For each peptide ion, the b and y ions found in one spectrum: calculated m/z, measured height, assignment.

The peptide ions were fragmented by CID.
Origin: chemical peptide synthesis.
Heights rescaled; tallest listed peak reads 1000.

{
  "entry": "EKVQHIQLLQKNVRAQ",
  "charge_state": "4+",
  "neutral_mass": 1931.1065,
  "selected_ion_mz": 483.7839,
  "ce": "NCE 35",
  "mz": [147.076, 179.110, 208.115, 218.114, 237.145, 239.145, 243.140, 258.145, 294.167, 311.669, 319.526, 326.191, 357.213, 357.221, 358.214, 363.885, 368.211, 374.215, 422.243, 432.240, 449.270, 473.283, 478.785, 483.288, 485.272, 487.284, 488.782, 520.307, 525.974, 535.327, 545.324, 572.341, 587.326, 596.020, 599.357, 601.695, 609.354, 622.331, 655.899, 673.401, 715.421, 724.428, 730.423, 735.415, 779.957, 788.458, 843.480, 863.473, 893.526, 956.564, 976.557, 1069.648, 1089.641, 1197.706, 1217.700],
  "intensity": [35, 1, 9, 9, 2, 26, 15, 15, 285, 31, 5, 4, 51, 51, 147, 6, 36, 182, 77, 146, 74, 250, 5, 27, 4, 23, 22, 689, 190, 434, 115, 22, 1000, 99, 687, 195, 119, 42, 449, 88, 169, 218, 5, 9, 4, 8, 20, 5, 1, 21, 1, 16, 3, 1, 1],
  "annotation": ["y1", "b3^2", "b5^3", "y2", "y4^2", "y6^3", "b4^2", "b2", "y5^2", "b5^2", "y8^3", "b8^3", "b3", "y9^3", "y6^2", "b9^3", "b6^2", "y3", "y7^2", "b7^2", "b11^3", "y4", "y8^2", "y12^3", "b4", "b12^3", "b8^2", "b13^3", "y13^3", "y9^2", "b9^2", "b14^3", "y5", "b15^3", "y10^2", "y15^3", "b10^2", "b5", "y11^2", "b11^2", "y6", "y12^2", "b12^2", "b6", "b13^2", "y13^2", "y7", "b7", "b15^2", "y8", "b8", "y9", "b9", "y10", "b10"]
}

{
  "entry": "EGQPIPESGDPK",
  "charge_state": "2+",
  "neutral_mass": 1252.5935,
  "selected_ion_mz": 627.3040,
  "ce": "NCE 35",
  "mz": [187.071, 244.166, 315.130, 359.193, 365.174, 412.183, 416.214, 470.243, 503.246, 525.267, 534.272, 562.783, 632.289, 729.341, 751.362, 838.394, 842.425, 895.416, 939.478, 1010.443, 1107.495, 1124.558],
  "intensity": [1, 99, 102, 5, 10, 4, 13, 80, 31, 193, 30, 4, 1, 1000, 8, 5, 17, 2, 671, 145, 1, 1],
  "annotation": ["b2", "y2", "b3", "y3", "y7^2", "b4", "y4", "y9^2", "y5", "b5", "y10^2", "y11^2", "y6", "y7", "b7", "b8", "y8", "b9", "y9", "b10", "b11", "y11"]
}

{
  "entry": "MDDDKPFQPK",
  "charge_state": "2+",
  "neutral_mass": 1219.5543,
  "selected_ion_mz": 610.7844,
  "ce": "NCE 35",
  "mz": [244.166, 247.075, 303.115, 362.102, 372.224, 372.724, 425.176, 430.237, 477.129, 487.751, 489.205, 519.293, 545.264, 605.224, 616.345, 702.276, 744.440, 849.345, 859.467, 974.494, 977.403, 1074.456, 1089.521],
  "intensity": [552, 140, 8, 182, 81, 81, 6, 278, 694, 1000, 48, 92, 379, 17, 380, 18, 503, 91, 281, 173, 725, 18, 153],
  "annotation": ["y2", "b2", "b5^2", "b3", "y3", "y6^2", "b7^2", "y7^2", "b4", "y8^2", "b8^2", "y4", "y9^2", "b5", "y5", "b6", "y6", "b7", "y7", "y8", "b8", "b9", "y9"]
}

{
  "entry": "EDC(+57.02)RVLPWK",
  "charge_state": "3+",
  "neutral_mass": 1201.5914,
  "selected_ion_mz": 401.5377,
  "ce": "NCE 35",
  "mz": [147.113, 215.626, 245.077, 272.168, 281.108, 321.702, 330.642, 333.192, 387.184, 430.245, 435.711, 479.768, 537.282, 543.329, 561.209, 642.397, 660.277, 773.361],
  "intensity": [5, 48, 5, 17, 1, 193, 7, 8, 77, 1000, 1, 24, 18, 92, 1, 504, 3, 1],
  "annotation": ["y1", "y3^2", "b2", "y4^2", "b4^2", "y5^2", "b5^2", "y2", "b6^2", "y3", "b7^2", "y7^2", "y8^2", "y4", "b4", "y5", "b5", "b6"]
}

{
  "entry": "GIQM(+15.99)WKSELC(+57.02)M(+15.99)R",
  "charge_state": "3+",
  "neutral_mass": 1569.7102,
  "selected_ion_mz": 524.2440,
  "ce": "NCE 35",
  "mz": [171.113, 175.119, 241.596, 298.138, 299.171, 322.154, 362.659, 380.694, 406.175, 424.210, 446.207, 470.223, 482.185, 488.731, 545.273, 563.263, 595.269, 625.289, 632.286, 636.780, 698.807, 700.810, 724.312, 757.352, 760.381, 811.344, 847.413, 976.456, 1089.540, 1125.518],
  "intensity": [66, 9, 21, 47, 51, 18, 2, 73, 61, 47, 54, 77, 173, 120, 58, 121, 123, 20, 71, 321, 6, 1000, 28, 1, 25, 104, 15, 27, 2, 2],
  "annotation": ["b2", "y1", "y3^2", "y4^2", "b3", "y2", "y5^2", "b6^2", "y6^2", "b7^2", "b4", "y7^2", "y3", "b8^2", "b9^2", "y8^2", "y4", "b10^2", "b5", "y9^2", "b11^2", "y10^2", "y5", "y11^2", "b6", "y6", "b7", "b8", "b9", "y8"]
}

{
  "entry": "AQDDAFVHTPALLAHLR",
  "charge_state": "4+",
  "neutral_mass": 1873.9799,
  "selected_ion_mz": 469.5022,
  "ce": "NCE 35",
  "mz": [166.105, 175.119, 200.103, 213.135, 248.653, 288.203, 305.195, 315.130, 331.206, 361.737, 376.893, 409.916, 425.262, 430.157, 442.698, 445.782, 458.938, 482.617, 496.299, 496.306, 501.194, 520.960, 559.302, 564.835, 567.630, 577.267, 601.988, 609.383, 614.370, 633.809, 648.262, 687.904, 690.351, 722.467, 723.422, 747.331, 793.504, 794.399, 838.449, 884.390, 890.557, 991.605, 1153.527, 1266.611],
  "intensity": [13, 2, 55, 6, 5, 5, 6, 7, 1, 3, 16, 11, 19, 7, 9, 20, 22, 62, 42, 42, 1, 75, 1000, 28, 1, 6, 21, 9, 10, 9, 3, 11, 3, 1, 6, 1, 1, 1, 1, 1, 2, 1, 1, 1],
  "annotation": ["y4^3", "y1", "b2", "y3^2", "y4^2", "y2", "y5^2", "b3", "y9^3", "y6^2", "y10^3", "y11^3", "y3", "b4", "b8^2", "y8^2", "y12^3", "y13^3", "y4", "y9^2", "b5", "y14^3", "y15^3", "y10^2", "b16^3", "b11^2", "y16^3", "y5", "y11^2", "b12^2", "b6", "y12^2", "b13^2", "y6", "y13^2", "b7", "y7", "b15^2", "y15^2", "b8", "y8", "y9", "b11", "b12"]
}

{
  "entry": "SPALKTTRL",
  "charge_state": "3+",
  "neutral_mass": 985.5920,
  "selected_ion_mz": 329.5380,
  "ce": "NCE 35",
  "mz": [132.102, 185.092, 195.129, 245.653, 249.158, 256.129, 288.203, 299.682, 309.700, 350.205, 366.242, 369.213, 389.251, 401.761, 428.256, 450.287, 490.298, 497.308, 598.356, 618.393, 731.477],
  "intensity": [9, 123, 1, 63, 36, 42, 20, 48, 56, 1, 79, 48, 72, 1000, 37, 609, 81, 65, 2, 12, 1],
  "annotation": ["y1", "b2", "y3^2", "y4^2", "b5^2", "b3", "y2", "b6^2", "y5^2", "b7^2", "y6^2", "b4", "y3", "y7^2", "b8^2", "y8^2", "y4", "b5", "b6", "y5", "y6"]
}

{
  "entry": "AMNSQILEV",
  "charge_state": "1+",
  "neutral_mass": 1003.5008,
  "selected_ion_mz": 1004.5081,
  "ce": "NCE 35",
  "mz": [317.128, 360.213, 404.160, 473.297, 532.218, 601.356, 645.302, 688.388, 758.387, 802.430, 887.429, 933.471],
  "intensity": [13, 3, 15, 9, 93, 22, 424, 36, 446, 32, 1000, 6],
  "annotation": ["b3", "y3", "b4", "y4", "b5", "y5", "b6", "y6", "b7", "y7", "b8", "y8"]
}

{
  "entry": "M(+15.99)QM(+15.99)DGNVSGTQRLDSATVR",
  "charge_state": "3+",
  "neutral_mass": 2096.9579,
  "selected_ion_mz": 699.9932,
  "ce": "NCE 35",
  "mz": [267.156, 274.187, 276.101, 324.669, 375.235, 381.211, 423.137, 446.272, 459.262, 523.291, 533.304, 538.164, 573.815, 595.185, 602.326, 645.842, 648.331, 669.282, 695.376, 709.228, 752.397, 761.415, 780.908, 783.338, 808.296, 826.854, 838.422, 862.372, 895.328, 911.939, 912.896, 917.516, 952.350, 1146.623, 1181.456, 1203.644, 1290.676, 1503.787],
  "intensity": [5, 7, 102, 6, 15, 9, 61, 13, 48, 48, 205, 75, 21, 22, 161, 818, 73, 27, 15, 32, 129, 27, 508, 67, 47, 12, 784, 13, 23, 1000, 193, 13, 10, 2, 3, 3, 23, 2],
  "annotation": ["y5^2", "y2", "b2", "y6^2", "y3", "y7^2", "b3", "y4", "y8^2", "y9^2", "y5", "b4", "y10^2", "b5", "y11^2", "y12^2", "y6", "b12^2", "y13^2", "b6", "y14^2", "y7", "y15^2", "b14^2", "b7", "b15^2", "y16^2", "b16^2", "b8", "y17^2", "b17^2", "y8", "b9", "y10", "b11", "y11", "y12", "y14"]
}

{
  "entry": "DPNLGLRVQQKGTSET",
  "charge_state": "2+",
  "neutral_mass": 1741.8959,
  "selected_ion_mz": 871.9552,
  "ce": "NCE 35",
  "mz": [249.108, 327.130, 336.140, 433.248, 437.188, 440.214, 489.249, 494.209, 497.235, 497.277, 561.307, 610.320, 622.304, 625.354, 652.352, 653.865, 704.389, 708.894, 747.905, 750.363, 765.915, 766.421, 812.426, 814.442, 865.489, 878.421, 977.490, 993.548, 1121.606, 1133.591, 1246.675, 1249.701, 1303.696, 1306.723, 1407.770, 1416.781, 1494.802, 1530.823, 1627.876],
  "intensity": [1, 5, 1, 1, 1, 7, 1, 4, 4, 4, 1, 6, 24, 6, 8, 7, 8, 20, 10, 20, 41, 41, 23, 1000, 1, 22, 8, 27, 29, 10, 4, 24, 22, 3, 1, 5, 1, 1, 1],
  "annotation": ["y2", "b3", "y3", "b8^2", "y4", "b4", "y9^2", "y5", "b5", "b9^2", "b10^2", "b6", "y6", "b11^2", "y12^2", "b12^2", "b13^2", "y13^2", "b14^2", "y7", "y14^2", "b7", "b15^2", "y15^2", "b8", "y8", "y9", "b9", "b10", "y10", "y11", "b11", "y12", "b12", "b13", "y13", "b14", "y14", "y15"]
}

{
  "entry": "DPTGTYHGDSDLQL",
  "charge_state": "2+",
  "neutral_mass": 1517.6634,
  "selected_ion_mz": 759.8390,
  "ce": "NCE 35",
  "mz": [213.087, 260.160, 314.135, 371.156, 373.245, 415.177, 472.204, 488.271, 516.207, 524.241, 573.720, 575.304, 603.275, 630.262, 635.267, 653.799, 690.330, 694.292, 702.326, 747.352, 772.326, 829.348, 884.411, 944.374, 1031.406, 1047.474, 1146.433, 1148.522, 1205.543, 1259.517, 1306.591, 1387.576, 1403.644],
  "intensity": [1, 41, 19, 14, 15, 4, 25, 10, 9, 8, 35, 15, 6, 219, 24, 38, 3, 1000, 34, 18, 21, 17, 23, 54, 43, 29, 83, 16, 40, 291, 9, 11, 1],
  "annotation": ["b2", "y2", "b3", "b4", "y3", "b8^2", "b5", "y4", "b10^2", "y9^2", "b11^2", "y5", "y11^2", "b12^2", "b6", "y12^2", "y6", "b13^2", "y13^2", "y7", "b7", "b8", "y8", "b9", "b10", "y9", "b11", "y10", "y11", "b12", "y12", "b13", "y13"]
}

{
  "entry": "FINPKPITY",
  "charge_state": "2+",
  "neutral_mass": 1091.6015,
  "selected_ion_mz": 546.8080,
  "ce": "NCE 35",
  "mz": [182.081, 261.160, 283.129, 311.184, 359.710, 375.203, 396.213, 405.747, 416.732, 456.271, 472.255, 473.274, 493.266, 600.350, 621.361, 697.403, 718.413, 810.487, 832.456, 911.535, 945.540],
  "intensity": [209, 407, 233, 2, 8, 437, 3, 4, 279, 131, 13, 26, 56, 27, 80, 2, 709, 330, 1000, 500, 7],
  "annotation": ["y1", "b2", "y2", "y5^2", "y6^2", "b3", "y3", "b7^2", "y7^2", "b8^2", "b4", "y8^2", "y4", "b5", "y5", "b6", "y6", "b7", "y7", "b8", "y8"]
}

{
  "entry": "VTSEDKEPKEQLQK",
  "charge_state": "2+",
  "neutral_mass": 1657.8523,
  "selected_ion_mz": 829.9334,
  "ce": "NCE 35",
  "mz": [275.171, 388.255, 395.185, 500.277, 507.759, 516.314, 532.225, 564.325, 572.280, 621.838, 636.309, 645.357, 660.320, 692.851, 729.875, 756.881, 773.452, 780.399, 789.362, 870.504, 886.415, 999.547, 1014.510, 1127.642, 1143.553, 1242.669, 1271.611, 1371.711, 1384.695, 1458.743, 1512.754],
  "intensity": [29, 57, 5, 24, 6, 68, 125, 68, 9, 81, 6, 103, 208, 29, 288, 290, 52, 191, 654, 1000, 3, 272, 63, 301, 96, 107, 72, 4, 169, 56, 35],
  "annotation": ["y2", "y3", "b7^2", "y8^2", "b9^2", "y4", "b5", "y9^2", "b10^2", "y10^2", "b11^2", "y5", "b6", "b12^2", "y12^2", "b13^2", "y6", "y13^2", "b7", "y7", "b8", "y8", "b9", "y9", "b10", "y10", "b11", "y11", "b12", "y12", "b13"]
}

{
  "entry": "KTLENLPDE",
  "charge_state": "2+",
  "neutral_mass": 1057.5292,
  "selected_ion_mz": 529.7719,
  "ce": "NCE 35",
  "mz": [148.060, 230.150, 263.087, 343.234, 350.205, 360.140, 398.732, 456.245, 472.277, 473.224, 586.320, 587.267, 699.404, 716.310, 796.456, 829.394, 911.483, 930.441],
  "intensity": [1, 11, 48, 34, 3, 891, 21, 36, 78, 183, 83, 71, 1000, 37, 40, 22, 166, 4],
  "annotation": ["y1", "b2", "y2", "b3", "b6^2", "y3", "b7^2", "b8^2", "b4", "y4", "b5", "y5", "b6", "y6", "b7", "y7", "b8", "y8"]
}